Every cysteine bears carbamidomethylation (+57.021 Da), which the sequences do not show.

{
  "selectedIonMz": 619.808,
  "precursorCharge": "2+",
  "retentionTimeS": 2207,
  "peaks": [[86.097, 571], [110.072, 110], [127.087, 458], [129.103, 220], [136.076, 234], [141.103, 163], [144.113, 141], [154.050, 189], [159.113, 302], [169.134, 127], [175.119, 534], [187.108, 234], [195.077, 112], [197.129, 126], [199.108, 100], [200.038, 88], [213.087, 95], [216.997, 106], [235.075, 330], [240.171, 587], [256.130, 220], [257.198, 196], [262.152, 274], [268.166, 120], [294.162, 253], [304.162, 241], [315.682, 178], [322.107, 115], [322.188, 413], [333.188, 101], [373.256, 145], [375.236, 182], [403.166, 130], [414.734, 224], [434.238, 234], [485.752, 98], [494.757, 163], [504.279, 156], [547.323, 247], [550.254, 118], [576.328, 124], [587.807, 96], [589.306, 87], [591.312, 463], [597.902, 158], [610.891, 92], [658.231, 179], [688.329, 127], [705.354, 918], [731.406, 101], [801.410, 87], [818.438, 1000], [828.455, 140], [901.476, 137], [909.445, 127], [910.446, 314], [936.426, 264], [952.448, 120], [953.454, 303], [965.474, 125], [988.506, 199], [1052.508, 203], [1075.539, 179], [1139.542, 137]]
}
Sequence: VSSM(ox)LNSELSR (99%)
Formula: C49H87N15O20S | Theoretical neutral mass: 1237.5973 Da | Intensity explained: 45% | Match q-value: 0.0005 | Observed mass: 1237.601 Da
Marked peaks:
* 86.097 = imm(L/I)
* 159.113 = a2
* 175.119 = y1
* 187.108 = b2
* 256.130 = b3-H2O
* 262.152 = y2
* 322.107 = internal SSM(ox)
* 375.236 = y3
* 403.166 = b4-H2O
* 504.279 = y4
* 587.807 = precursor-CH4SO++
* 591.312 = y5
* 688.329 = y6-NH3
* 705.354 = y6
* 801.410 = y7-NH3
* 818.438 = y7
* 901.476 = y8-CH4SO
* 965.474 = y8
* 988.506 = y9-CH4SO
* 1052.508 = y9
* 1075.539 = y10-CH4SO
* 1139.542 = y10

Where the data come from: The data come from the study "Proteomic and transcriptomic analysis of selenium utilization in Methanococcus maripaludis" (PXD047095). The sample comes from Methanococcus maripaludis. The study asks which genes and proteins of the methanogenic archaeon Methanococcus maripaludis respond to selenium supply. Five replicate cultures grown with selenite (culture 0) were serially passaged eight times in selenium-free medium (cultures 1 to 8), and the proteome and transcriptome of selenium-adequate and selenium-depleted cells were compared. Selenium sources and putative transporter mutants were further tested with a reporter strain. Sample conditions: strain: JJ (DSM 2067); genome: CP026606; material: cells; medium: McSe medium. Peptides were generated by digestion with trypsin. For these measurements the instrument was Q Exactive and fragmentation was done by HCD.